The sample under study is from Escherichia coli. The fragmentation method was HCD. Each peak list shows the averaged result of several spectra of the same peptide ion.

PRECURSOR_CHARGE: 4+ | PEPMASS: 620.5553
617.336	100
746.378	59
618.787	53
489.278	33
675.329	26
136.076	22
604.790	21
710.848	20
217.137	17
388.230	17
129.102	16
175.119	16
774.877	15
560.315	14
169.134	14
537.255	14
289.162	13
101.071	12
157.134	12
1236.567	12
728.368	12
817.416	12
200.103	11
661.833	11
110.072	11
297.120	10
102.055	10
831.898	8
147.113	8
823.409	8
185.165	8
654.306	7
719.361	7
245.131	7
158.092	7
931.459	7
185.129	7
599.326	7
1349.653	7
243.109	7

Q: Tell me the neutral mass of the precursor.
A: Multiplying (m/z − 1.00728) by 4 gives a neutral mass of 2478.192 Da.

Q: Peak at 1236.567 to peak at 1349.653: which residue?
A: Here the gap is 113.086, a match for leucine or isoleucine (L/I) with its residue mass of 113.084.

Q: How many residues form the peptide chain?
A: Residue count: 22.

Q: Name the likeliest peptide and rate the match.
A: LMKEDRDANYIAQNAEGATVNR (very strong)

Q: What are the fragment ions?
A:
* 101.071 = Q immonium
* 102.055 = E immonium
* 136.076 = Y immonium
* 157.134 = int(IA-CO)
* 158.092 = y(1)-NH3
* 175.119 = y(1)
* 185.129 = int(IA)
* 200.103 = int(AQ)
* 217.137 = a(2)
* 243.109 = int(QN)
* 245.131 = b(2)
* 289.162 = y(2)
* 388.230 = y(3)
* 489.278 = y(4)
* 537.255 = b(9)^2
* 560.315 = y(5)
* 599.326 = y(6)-H2O
* 617.336 = y(6)
* 618.787 = b(10)^2
* 675.329 = b(11)^2
* 710.848 = b(12)^2
* 728.368 = y(7)-H2O
* 746.378 = y(7)
* 774.877 = b(13)^2
* 817.416 = y(8)
* 831.898 = b(14)^2
* 931.459 = y(9)
* 1236.567 = b(10)
* 1349.653 = b(11)

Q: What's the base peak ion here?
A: What appears at m/z 617.336 is y(6), namely the last 6 residues (GATVNR), charge 1+.

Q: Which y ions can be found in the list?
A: y1, y2, y3, y4, y5, y6, y7, y8 and y9.